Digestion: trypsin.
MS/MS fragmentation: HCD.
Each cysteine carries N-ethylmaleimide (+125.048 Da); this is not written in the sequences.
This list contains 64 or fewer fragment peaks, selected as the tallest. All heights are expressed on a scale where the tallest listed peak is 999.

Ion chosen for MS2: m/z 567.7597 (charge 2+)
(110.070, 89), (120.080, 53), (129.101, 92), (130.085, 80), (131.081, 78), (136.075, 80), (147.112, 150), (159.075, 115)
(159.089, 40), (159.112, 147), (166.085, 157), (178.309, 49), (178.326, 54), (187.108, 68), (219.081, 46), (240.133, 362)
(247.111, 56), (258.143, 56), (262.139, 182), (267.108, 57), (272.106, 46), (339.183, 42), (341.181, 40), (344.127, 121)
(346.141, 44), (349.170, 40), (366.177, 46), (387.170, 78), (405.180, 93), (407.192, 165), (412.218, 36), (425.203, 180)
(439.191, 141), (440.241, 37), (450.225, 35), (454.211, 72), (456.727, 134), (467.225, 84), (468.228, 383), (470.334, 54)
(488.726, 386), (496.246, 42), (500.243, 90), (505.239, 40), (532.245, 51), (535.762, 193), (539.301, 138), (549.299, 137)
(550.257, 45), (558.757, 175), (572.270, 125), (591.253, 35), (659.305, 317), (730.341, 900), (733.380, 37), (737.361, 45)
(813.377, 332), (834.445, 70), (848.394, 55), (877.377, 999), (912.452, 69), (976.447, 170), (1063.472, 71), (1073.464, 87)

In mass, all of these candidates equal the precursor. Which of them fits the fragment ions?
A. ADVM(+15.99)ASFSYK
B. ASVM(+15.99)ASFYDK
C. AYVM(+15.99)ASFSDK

B. b and y ions that find a matching peak: 4 for A, 15 for B and 6 for C.

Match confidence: 0.99
Labelled peaks: 877.377 = y(7)+; 730.341 = y(6)+; 488.726 = y(8)++; 240.133 = b(3)-H2O+; 813.377 = y(7)-CH4SO+; 659.305 = y(5)+; 535.762 = prec-CH4SO++; 262.139 = y(2)+; 425.203 = y(3)+; 558.757 = prec-H2O++; 976.447 = y(8)+; 407.192 = y(3)-H2O+; 147.112 = y(1)+; 159.112 = internal SV-CO; 439.191 = y(7)++; 456.727 = y(8)-CH4SO++; 572.270 = y(4)+; 159.075 = b(2)+; 405.180 = b(4)+; 129.101 = y(1)-H2O+; 500.243 = y(9)-CH4SO++; 136.075 = Imm-Y; 130.085 = y(1)-NH3+; 387.170 = b(4)-H2O+; 131.081 = a(2)+; 1063.472 = y(9)+; 912.452 = y(8)-CH4SO+; 187.108 = internal SV; 247.111 = internal VM(+15.99); 258.143 = b(3)+; 120.080 = Imm-F; 532.245 = y(9)++; 219.081 = internal M(+15.99)A; 341.181 = b(4)-CH4SO+; 412.218 = b(5)-CH4SO+